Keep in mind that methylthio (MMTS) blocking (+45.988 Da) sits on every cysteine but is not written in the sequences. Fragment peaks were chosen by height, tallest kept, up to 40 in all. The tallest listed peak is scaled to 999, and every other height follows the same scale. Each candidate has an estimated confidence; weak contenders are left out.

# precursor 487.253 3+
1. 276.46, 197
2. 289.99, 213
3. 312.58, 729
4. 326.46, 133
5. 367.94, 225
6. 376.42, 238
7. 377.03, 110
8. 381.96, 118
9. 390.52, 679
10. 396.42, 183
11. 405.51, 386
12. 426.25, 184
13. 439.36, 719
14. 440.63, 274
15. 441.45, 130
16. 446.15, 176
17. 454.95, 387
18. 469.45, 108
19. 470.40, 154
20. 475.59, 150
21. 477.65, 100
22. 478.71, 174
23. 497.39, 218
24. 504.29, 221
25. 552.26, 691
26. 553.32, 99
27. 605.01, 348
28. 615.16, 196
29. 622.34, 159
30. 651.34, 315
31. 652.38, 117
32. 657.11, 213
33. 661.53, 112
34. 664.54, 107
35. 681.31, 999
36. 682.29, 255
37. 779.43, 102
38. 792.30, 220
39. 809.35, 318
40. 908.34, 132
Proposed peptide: HNGLQMVQLYEK (0.90)
PTMs: none; Elemental formula: C64H102N18O19S; Calculated mass: 1458.7289 Da; Share of listed intensity explained: 42%; Bonds covered: 4 of 11; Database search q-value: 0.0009; Measured neutral mass: 1458.737 Da
Assigned peaks:
1. 276.46, 197 (unassigned)
2. 289.99, 213 (unassigned)
3. 312.58, 729 (unassigned)
4. 326.46, 133 (unassigned)
5. 367.94, 225 (unassigned)
6. 376.42, 238 (unassigned)
7. 377.03, 110 (unassigned)
8. 381.96, 118 (unassigned)
9. 390.52, 679 (y6^2)
10. 396.42, 183 (unassigned)
11. 405.51, 386 (unassigned)
12. 426.25, 184 (unassigned)
13. 439.36, 719 (y3)
14. 440.63, 274 (unassigned)
15. 441.45, 130 (unassigned)
16. 446.15, 176 (unassigned)
17. 454.95, 387 (b8^2)
18. 469.45, 108 (unassigned)
19. 470.40, 154 (unassigned)
20. 475.59, 150 (unassigned)
21. 477.65, 100 (unassigned)
22. 478.71, 174 (unassigned)
23. 497.39, 218 (unassigned)
24. 504.29, 221 (unassigned)
25. 552.26, 691 (y4)
26. 553.32, 99 (y4 13C)
27. 605.01, 348 (y10^2)
28. 615.16, 196 (unassigned)
29. 622.34, 159 (unassigned)
30. 651.34, 315 (unassigned)
31. 652.38, 117 (unassigned)
32. 657.11, 213 (unassigned)
33. 661.53, 112 (unassigned)
34. 664.54, 107 (unassigned)
35. 681.31, 999 (b6)
36. 682.29, 255 (b6 13C)
37. 779.43, 102 (y6)
38. 792.30, 220 (unassigned)
39. 809.35, 318 (unassigned)
40. 908.34, 132 (b8)

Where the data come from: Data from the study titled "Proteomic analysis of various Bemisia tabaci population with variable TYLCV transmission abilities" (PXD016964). Origin (species): Bemisia tabaci. Sample conditions: material: whole adult insects; medium: cotton seedlings. Proteolysis: trypsin. Instrument | LTQ Orbitrap Velos. MS2 resolution: low (0.5 m/z tolerance).